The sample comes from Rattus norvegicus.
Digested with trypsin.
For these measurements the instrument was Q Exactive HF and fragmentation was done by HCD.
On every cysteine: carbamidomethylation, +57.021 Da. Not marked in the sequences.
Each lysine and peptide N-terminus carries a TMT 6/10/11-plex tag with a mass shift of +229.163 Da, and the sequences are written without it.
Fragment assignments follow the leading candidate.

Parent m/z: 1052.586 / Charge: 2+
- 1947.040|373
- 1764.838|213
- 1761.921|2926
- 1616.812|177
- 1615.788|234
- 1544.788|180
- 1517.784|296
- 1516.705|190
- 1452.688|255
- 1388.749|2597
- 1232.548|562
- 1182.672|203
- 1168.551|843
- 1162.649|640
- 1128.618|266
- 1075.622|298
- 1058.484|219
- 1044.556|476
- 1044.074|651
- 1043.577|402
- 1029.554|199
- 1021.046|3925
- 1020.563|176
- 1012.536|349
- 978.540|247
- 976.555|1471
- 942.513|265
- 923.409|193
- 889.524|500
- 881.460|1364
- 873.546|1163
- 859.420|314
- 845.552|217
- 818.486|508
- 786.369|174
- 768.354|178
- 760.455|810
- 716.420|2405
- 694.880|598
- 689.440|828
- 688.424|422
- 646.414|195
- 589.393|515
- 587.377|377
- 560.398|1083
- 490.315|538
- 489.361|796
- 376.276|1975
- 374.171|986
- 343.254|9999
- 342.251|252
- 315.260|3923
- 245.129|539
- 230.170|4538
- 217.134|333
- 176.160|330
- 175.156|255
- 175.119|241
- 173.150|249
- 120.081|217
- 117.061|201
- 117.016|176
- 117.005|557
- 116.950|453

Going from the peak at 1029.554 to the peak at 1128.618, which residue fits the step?
The gap amounts to 99.064; the matching residue is valine (V) at residue mass 99.068.

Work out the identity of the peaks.
mz,ion
376.276,y1
489.361,y2
560.398,y3
689.440,y4
818.486,y5
889.524,y6
976.555,y7
1075.622,y8
1162.649,y9
1388.749,y11
694.880,y11++
1517.784,y12
1761.921,y14
881.460,y14++
343.254,b1
587.377,b3
716.420,b4
942.513,b6
1029.554,b7
1128.618,b8
1544.788,b12
315.260,a1
688.424,a4
1043.577,precursor-H2O++
1044.074,precursor-NH3++
217.134,internal-PF-CO
245.129,internal-PF
374.171,internal-PFE
120.081,imm(F)
230.170,cleaved tag

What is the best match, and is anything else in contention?
IPFEPESVSAEEALK (confidence 99%)